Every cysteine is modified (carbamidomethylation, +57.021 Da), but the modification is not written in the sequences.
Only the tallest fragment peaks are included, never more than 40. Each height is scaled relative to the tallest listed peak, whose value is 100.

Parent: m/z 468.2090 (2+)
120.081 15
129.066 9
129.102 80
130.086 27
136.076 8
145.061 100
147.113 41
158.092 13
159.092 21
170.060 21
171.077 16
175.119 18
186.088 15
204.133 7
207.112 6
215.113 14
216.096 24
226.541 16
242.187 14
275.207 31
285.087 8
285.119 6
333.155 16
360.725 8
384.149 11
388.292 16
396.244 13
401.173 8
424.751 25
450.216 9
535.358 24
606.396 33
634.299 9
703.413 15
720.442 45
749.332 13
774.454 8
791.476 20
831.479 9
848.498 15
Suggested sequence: WDESAAEK 85%
PTMs: none | Elemental formula: C40H58N10O16 | Error: +0.2 ppm | Share of listed intensity explained: 24% | Measured neutral mass: 934.403 Da | Cleavage: one end was not made by the enzyme | Residues whose order the peaks leave open: E3-E7
Peaks accounted for: y1-H2O at 129.102, y1 at 147.113, y1-NH3 at 130.086, immonium W at 159.092, y7 at 749.332, y6 at 634.299

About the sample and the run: Source organism: Fervidobacterium pennivorans DSM 9078. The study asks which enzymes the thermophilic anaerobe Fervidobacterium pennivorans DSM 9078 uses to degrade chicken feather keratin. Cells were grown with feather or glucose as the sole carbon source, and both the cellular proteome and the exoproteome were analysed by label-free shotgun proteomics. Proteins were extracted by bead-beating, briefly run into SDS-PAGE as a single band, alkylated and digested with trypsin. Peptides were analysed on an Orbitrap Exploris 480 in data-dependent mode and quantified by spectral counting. Proteins were digested with trypsin. Analysis was carried out on Orbitrap Exploris 480.